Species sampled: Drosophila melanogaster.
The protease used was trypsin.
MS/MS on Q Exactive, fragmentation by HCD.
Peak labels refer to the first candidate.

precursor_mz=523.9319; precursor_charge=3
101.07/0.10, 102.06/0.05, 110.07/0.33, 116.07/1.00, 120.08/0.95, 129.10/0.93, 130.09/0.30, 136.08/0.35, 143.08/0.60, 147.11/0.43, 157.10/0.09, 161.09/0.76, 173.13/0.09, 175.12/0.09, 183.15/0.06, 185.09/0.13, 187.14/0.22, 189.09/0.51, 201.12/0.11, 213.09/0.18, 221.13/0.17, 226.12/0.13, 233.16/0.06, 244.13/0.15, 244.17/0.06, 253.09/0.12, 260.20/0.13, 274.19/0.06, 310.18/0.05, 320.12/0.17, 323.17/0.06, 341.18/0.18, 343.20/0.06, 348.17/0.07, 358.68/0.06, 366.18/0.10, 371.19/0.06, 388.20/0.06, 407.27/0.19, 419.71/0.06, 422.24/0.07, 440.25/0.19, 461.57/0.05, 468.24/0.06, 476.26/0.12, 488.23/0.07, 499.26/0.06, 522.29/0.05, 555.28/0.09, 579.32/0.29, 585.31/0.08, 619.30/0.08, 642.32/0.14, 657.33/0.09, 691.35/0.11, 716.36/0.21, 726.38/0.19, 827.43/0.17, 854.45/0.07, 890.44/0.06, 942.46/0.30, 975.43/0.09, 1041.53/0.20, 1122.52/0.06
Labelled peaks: y1 +K = 147.11 | y2 +I = 260.20 | y3 +F = 407.27 | y4 +D = 522.29 | y5 +G = 579.32 | y6 +F = 726.38 | y7 +T = 827.43 | y8 +D = 942.46 | y9 +V = 1041.53 | y10^2 +K = 585.31 | y12^2 +PD = 691.35 | b2 +ST = 189.09 | y1-H2O = 129.10 | y1-NH3 = 130.09 | a2 = 161.09 | internal FGD = 320.12 | internal PDK = 341.18 | internal DKV = 343.20 | internal PDKV = 440.25 | internal PDKVD = 555.28 | imm(F) = 120.08
Best match: STPDKVDTFGDFIK
Estimated confidence: 0.99
PTMs: none | Precursor mass error: +1.0 ppm | Explained intensity: 52% | Protein match: LD37276p (CG5995, Q9I7H8) | Position in protein: 251-264 | Precursor neutral mass: 1568.774 Da | Order taken from the database: S1-T2, P3-D4